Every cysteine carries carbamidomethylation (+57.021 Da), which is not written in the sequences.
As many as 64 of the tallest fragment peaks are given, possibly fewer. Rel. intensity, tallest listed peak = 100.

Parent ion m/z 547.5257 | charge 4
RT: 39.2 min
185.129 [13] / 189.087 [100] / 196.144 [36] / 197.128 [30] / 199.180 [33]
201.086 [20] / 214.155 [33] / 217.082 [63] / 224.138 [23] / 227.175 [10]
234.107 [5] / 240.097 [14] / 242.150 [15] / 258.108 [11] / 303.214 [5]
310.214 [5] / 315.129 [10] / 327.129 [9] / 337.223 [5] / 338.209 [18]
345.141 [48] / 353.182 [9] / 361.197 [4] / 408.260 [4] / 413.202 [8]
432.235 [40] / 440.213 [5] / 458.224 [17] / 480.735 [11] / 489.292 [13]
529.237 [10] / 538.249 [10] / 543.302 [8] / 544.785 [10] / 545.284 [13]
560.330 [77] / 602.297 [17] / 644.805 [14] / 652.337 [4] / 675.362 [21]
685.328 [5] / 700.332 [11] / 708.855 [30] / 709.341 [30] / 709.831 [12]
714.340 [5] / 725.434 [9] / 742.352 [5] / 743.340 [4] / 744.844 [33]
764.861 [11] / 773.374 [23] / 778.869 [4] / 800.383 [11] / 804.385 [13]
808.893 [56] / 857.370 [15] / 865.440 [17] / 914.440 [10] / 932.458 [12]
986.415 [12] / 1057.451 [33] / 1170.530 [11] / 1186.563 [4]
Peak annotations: 303.214 y2+; 489.292 y3+; 560.330 y4+; 675.362 y5+; 932.458 y7+; 544.785 y8++; 602.297 y9++; 708.855 y11++; 773.374 y12++; 808.893 y13++; 865.440 y14++; 217.082 b2+; 345.141 b3+; 458.224 b4+; 543.302 y4-NH3+; 914.440 y7-H2O+; 1186.563 y9-NH3+; 764.861 y12-NH3++; 800.383 y13-NH3++; 327.129 b3-H2O+; 440.213 b4-H2O+; 189.087 a2+; 185.129 int. IA; 199.180 int. LI-CO; 201.086 int. AE; 214.155 int. QL-CO; 227.175 int. LI; 240.097 int. EQ-H2O; 242.150 int. QL; 258.108 int. EQ; 315.129 int. AEN; 529.237 int. DRQE; 545.284 y8++ 13C
Interpretation: SEQLIAENVDRQEDAWRK (99%)
PTMs: none
Molecular formula: C92H147N29O33
Calculated monoisotopic mass: 2186.0716 Da
Share of listed intensity explained: 64%
Bond coverage: 13 of 17
Neutral mass: 2186.074 Da

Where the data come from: The material is from Leishmania mexicana MHOM/GT/2001/U1103. Recorded for this sample: strain: MHOM/GT/2001/U1103 Cas9 T7; material: flagellar skeletons (axonemes) of promastigotes; genotype: parental (Cas9 T7); extract: detergent- and salt-insoluble flagellar skeleton fraction. Cleaved with trypsin. Precursors were fragmented using HCD; instrument: Q Exactive.